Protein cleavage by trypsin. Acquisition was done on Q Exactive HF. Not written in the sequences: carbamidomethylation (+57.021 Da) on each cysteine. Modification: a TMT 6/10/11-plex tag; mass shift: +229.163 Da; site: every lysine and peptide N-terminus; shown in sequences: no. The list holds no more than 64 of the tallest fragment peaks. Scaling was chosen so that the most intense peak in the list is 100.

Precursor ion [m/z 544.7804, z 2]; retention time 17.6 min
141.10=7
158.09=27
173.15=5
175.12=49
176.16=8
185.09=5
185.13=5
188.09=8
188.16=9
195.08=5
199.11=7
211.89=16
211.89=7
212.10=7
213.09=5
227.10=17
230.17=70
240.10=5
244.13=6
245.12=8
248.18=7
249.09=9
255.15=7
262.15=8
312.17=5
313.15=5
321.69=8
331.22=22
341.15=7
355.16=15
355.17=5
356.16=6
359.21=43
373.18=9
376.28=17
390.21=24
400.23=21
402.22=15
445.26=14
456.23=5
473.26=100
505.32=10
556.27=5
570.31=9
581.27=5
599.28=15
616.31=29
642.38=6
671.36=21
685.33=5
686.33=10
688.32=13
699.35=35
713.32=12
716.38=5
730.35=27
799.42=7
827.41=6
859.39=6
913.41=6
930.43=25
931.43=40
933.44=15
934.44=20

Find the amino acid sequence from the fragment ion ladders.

With m/z 544.7804 and charge 2+, the precursor has a neutral mass of 1087.546 Da.

Take water plus a proton (19.018) as the start and read the y series from the C-terminus:
y1 175.12: +156.10 = R
y2 262.15: +87.03 = S
y3 390.21: +128.06 = Q
y5 616.31: +226.10 = a gap consistent with E + P
y6 730.35: +114.04 = N
Spacing between the final y ion and MH+: 358.20 = E with the terminal +229.16

b-ion ladder, read starting at the N-terminus, from a single proton (1.007):
b1 359.21: +358.20 = E with the terminal +229.16
b2 473.26: +114.05 = N
b3 570.31: +97.05 = P
b4 699.35: +129.04 = E
b5 827.41: +128.06 = Q
What is left from the last b ion to MH+ less water: 243.13 = a gap consistent with R + S

The assignment is ENPEQSR, and calculation gives its mass as 1087.546 Da.

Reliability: 99%
Ions assigned:
mz,ion
473.26,b2+
230.17,intact tag
175.12,y1+
359.21,b1+
699.35,b4+
616.31,y5+
730.35,y6+
158.09,y1-NH3+
390.21,y3+
331.22,a1+
671.36,a4+
227.10,int(PE)
599.28,y5-NH3+
355.16,int(PEQ)
445.26,a2+
713.32,y6-NH3+
570.31,b3+
373.18,y3-NH3+
245.12,y2-NH3+
262.15,y2+
341.15,int(NPE)
799.42,a5+
212.10,int(NP)
199.11,int(PE-CO)
827.41,b5+
456.23,b2-NH3+